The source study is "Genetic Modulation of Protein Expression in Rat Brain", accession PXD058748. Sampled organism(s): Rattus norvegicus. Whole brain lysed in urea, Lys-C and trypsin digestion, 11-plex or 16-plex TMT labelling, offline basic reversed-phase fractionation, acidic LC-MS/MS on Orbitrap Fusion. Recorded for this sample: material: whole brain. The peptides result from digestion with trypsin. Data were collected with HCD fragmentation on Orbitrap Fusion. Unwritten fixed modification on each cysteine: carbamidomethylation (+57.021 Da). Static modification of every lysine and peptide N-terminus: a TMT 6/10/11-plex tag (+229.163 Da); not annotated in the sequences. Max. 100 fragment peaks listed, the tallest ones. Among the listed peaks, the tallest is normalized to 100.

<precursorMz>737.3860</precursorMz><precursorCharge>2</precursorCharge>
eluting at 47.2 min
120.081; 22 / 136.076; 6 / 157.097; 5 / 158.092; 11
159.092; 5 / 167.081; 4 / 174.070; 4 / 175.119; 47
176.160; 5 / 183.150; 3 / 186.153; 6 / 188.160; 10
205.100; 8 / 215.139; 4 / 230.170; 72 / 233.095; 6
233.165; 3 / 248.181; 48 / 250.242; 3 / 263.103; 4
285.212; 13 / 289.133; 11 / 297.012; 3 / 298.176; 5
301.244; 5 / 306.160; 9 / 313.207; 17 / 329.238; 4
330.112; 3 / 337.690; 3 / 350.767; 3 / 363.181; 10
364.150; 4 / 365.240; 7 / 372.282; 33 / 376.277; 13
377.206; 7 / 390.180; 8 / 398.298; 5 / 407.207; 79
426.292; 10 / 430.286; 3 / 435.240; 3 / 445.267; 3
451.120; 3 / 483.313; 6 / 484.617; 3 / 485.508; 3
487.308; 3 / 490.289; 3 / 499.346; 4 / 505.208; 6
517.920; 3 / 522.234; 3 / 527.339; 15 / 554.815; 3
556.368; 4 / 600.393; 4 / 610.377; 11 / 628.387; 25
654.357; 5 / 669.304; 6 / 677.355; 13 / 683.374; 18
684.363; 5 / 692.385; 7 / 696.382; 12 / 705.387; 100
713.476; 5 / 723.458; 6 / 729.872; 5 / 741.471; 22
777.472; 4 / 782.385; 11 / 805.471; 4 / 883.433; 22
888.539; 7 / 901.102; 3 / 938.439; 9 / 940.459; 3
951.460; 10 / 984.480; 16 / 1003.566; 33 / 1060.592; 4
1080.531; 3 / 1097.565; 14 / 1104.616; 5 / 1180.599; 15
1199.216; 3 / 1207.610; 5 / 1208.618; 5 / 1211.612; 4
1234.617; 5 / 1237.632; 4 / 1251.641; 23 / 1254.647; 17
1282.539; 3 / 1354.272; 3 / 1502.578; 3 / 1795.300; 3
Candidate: M(ox)ITTLFDTMR
Confidence in the match: very high, 99%
Modifications: oxidation on M1
Molecular formula: C61[13C]4H109N14[15N]O19S2
Source protein: Glutamate receptor ionotropic, delta-2 (Grid2, Q63226)
Residues: 207-216
Measured neutral mass: 1472.757 Da
Order not shown by the fragments: none
Peak annotations: Imm-F at 120.081, y1-NH3 at 158.092, y1 at 175.119, cleaved tag at 230.170, y2-NH3 at 289.133, y2 at 306.160, internal-FDT at 364.150, b1 at 377.206, y3-NH3 at 390.180, y3 at 407.207, b2-CH4SO at 426.292, b2 at 490.289, y4-NH3 at 505.208, y4 at 522.234, b3-CH4SO at 527.339, b4-CH4SO at 628.387, y5 at 669.304, b4 at 692.385, prec-CH4SO 2+ at 705.387, b5-CH4SO at 741.471, a5 at 777.472, y6 at 782.385, b5 at 805.471, y7 at 883.433, b6-CH4SO at 888.539, y8 at 984.480, b7-CH4SO at 1003.566, y9-NH3 at 1080.531, y9 at 1097.565, b8-CH4SO at 1104.616